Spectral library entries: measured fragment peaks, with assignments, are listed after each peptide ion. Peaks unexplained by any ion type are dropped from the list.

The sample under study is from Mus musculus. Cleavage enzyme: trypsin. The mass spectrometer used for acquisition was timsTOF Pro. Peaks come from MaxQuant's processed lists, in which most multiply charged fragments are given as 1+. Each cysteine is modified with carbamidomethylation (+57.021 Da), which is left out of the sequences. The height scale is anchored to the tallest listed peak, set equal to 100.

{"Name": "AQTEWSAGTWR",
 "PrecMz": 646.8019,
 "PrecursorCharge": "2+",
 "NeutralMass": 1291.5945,
 "moz": [283.1369, 301.1430, 413.1648, 502.2471, 519.2620, 538.2557, 590.2999, 611.2756, 677.3301, 846.3759, 863.4127, 932.4050, 992.4603, 1093.5096],
 "ab": [24, 5, 5, 13, 20, 10, 35, 10, 78, 8, 92, 9, 23, 100],
 "ann": ["b3-H2O", "b3", "b4-NH3", "y4-NH3", "y4", "y9-H2O++", "y5", "y10++", "y6", "y7-NH3", "y7", "b9", "y8", "y9"]}
Confidence: near certain

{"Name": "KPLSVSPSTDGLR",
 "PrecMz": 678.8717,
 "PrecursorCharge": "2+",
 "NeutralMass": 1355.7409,
 "moz": [339.2385, 345.2192, 426.2750, 460.2518, 497.3445, 525.3349, 561.2964, 728.3503, 745.3762, 815.3917, 832.4258, 931.4711, 1012.5476, 1018.5175, 1051.5365, 1131.6228, 1228.6587],
 "ab": [21, 77, 21, 9, 7, 50, 12, 11, 97, 15, 38, 11, 5, 100, 5, 48, 58],
 "ann": ["b3", "y3", "b4", "y4", "a5", "b5", "y5", "y7-NH3", "y7", "y8-NH3", "y8", "y9", "b10", "y10", "b11-H2O", "y11", "y12"]}
Confidence: near certain